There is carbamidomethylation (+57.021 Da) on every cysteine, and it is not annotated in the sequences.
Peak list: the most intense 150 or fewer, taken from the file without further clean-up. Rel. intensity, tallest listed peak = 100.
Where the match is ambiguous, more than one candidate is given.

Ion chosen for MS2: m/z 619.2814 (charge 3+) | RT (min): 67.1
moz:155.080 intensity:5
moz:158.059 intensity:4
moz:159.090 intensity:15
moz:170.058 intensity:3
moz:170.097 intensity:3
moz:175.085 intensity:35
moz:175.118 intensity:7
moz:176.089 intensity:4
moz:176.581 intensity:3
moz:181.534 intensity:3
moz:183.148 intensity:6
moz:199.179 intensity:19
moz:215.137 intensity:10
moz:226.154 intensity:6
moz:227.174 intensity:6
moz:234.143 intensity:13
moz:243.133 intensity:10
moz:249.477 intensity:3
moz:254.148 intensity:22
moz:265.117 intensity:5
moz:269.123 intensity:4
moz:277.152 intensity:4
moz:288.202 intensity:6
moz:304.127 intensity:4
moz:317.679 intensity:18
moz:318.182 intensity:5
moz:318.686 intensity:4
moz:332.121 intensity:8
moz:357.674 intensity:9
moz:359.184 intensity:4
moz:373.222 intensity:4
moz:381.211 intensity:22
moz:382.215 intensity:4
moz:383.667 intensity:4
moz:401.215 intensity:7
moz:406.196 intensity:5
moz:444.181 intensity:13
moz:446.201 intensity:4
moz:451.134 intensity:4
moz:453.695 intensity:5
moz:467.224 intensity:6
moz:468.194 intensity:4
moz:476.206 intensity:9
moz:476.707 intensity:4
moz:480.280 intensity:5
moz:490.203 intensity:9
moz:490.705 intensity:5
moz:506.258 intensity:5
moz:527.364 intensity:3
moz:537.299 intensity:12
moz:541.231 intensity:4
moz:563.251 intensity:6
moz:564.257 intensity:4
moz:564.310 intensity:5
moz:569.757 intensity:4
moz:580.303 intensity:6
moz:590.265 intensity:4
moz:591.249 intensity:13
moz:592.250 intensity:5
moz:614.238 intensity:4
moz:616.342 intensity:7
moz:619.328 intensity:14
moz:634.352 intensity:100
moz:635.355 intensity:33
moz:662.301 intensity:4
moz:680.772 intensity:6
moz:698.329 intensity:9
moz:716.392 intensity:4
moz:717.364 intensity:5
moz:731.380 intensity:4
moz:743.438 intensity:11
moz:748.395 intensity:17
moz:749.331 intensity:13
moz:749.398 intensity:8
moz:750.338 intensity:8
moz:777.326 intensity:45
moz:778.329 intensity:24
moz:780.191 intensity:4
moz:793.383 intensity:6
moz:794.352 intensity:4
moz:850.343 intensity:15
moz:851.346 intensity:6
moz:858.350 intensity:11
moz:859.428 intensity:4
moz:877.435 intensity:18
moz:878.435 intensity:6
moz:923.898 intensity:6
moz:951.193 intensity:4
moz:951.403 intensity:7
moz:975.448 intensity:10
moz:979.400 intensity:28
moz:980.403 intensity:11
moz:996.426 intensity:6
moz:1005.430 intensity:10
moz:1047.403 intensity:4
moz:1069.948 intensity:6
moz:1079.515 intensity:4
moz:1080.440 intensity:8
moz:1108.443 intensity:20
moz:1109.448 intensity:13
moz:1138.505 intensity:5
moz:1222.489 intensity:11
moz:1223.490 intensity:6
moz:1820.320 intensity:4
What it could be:
- DGDRFWW[+15.9949]ENPGVFSK: 0.90
Error: -5.5 ppm | Intensity explained: 60% | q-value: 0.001 | Protein match: Myeloperoxidase (Mpo, P11247) | Taxon: Mus musculus | Measured neutral mass: 1854.822 Da
Fragment assignments:
- internal-PG, 155.080
- Imm-W, 159.090
- y2, 234.143
- internal-PGV, 254.148
- internal-NPG, 269.123
- internal-W[+15.9949]E-CO, 304.127
- y6 2+, 317.679
- y6 2+ iso1, 318.182
- y6 2+ iso2, 318.686
- internal-W[+15.9949]E, 332.121
- y3, 381.211
- y3 iso1, 382.215
- internal-PGVF, 401.215
- b4, 444.181
- y4, 480.280
- b7 2+, 490.203
- b7 2+ iso1, 490.705
- y5, 537.299
- a5, 563.251
- a5 iso1, 564.257
- b5, 591.249
- b5 iso1, 592.250
- y6-H2O, 616.342
- y6, 634.352
- y6 iso1, 635.355
- y7, 748.395
- a6, 749.331
- y7 iso1, 749.398
- a6 iso1, 750.338
- b6, 777.326
- b6 iso1, 778.329
- y8-H2O, 859.428
- y8, 877.435
- y8 iso1, 878.435
- a7, 951.403
- b7, 979.400
- b7 iso1, 980.403
- y9, 1079.515
- a8, 1080.440
- b8, 1108.443
- b8 iso1, 1109.448
- b9, 1222.489
- b9 iso1, 1223.490

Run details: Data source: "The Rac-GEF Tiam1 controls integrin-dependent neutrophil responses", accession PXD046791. The sample analysed here came from Mus musculus. Sample conditions: material: neutrophils; treatment: fMLP; bait GST-Rac1-G15A; extract: GST-Rac1-G15A pull-down, high-pH reversed-phase fractions. Digest: trypsin. Mass spectrometer Orbitrap Fusion Lumos, fragmentation HCD.